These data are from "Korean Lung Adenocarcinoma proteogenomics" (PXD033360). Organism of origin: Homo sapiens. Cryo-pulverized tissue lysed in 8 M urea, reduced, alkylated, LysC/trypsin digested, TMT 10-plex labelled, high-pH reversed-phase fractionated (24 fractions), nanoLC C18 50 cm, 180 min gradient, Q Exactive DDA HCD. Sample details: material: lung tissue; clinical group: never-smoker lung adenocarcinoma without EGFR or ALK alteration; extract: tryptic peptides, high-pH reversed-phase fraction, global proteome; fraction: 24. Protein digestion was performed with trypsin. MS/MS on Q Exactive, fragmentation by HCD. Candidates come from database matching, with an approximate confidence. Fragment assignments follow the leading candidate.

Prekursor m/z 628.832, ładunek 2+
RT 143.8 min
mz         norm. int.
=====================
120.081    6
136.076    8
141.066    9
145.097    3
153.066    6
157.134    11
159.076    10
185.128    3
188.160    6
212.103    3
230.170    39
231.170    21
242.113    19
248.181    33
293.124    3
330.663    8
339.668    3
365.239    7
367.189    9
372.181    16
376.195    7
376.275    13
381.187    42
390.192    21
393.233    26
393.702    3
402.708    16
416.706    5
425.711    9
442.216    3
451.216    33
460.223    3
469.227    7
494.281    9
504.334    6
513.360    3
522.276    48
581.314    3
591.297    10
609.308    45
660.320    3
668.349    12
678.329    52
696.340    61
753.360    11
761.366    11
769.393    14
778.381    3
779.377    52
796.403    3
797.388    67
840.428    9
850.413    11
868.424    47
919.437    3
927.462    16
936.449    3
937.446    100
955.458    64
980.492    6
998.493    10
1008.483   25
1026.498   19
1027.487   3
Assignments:
231.170,y2 +LV
393.233,b1 +(+229.16)-Y
522.276,b2 +E
609.308,b3 +S
696.340,b4 +S
797.388,b5 +T
868.424,b6 +A
955.458,b7 +S
1026.498,b8 +A
591.297,b3-H2O
678.329,b4-H2O
779.377,b5-H2O
850.413,b6-H2O
937.446,b7-H2O
1008.483,b8-H2O
365.239,a1
494.281,a2
581.314,a3
668.349,a4
769.393,a5
840.428,a6
927.462,a7
998.493,a8
141.066,int(AS-H2O)
157.134,int(AL-CO)
159.076,int(AS)
185.128,int(AL)
136.076,imm Y
230.170,cleaved tag
First choice: (+229.16)-YESSTASALV
Estimated confidence: firm
Molecular formula: C52[13C]4H90N11[15N]O20 | Explained intensity: 71% | Source protein: Small ribosomal subunit protein uS15 (RPS13, P62277) | Specificity: one end was not made by the enzyme | Order not shown by the fragments: L9-V10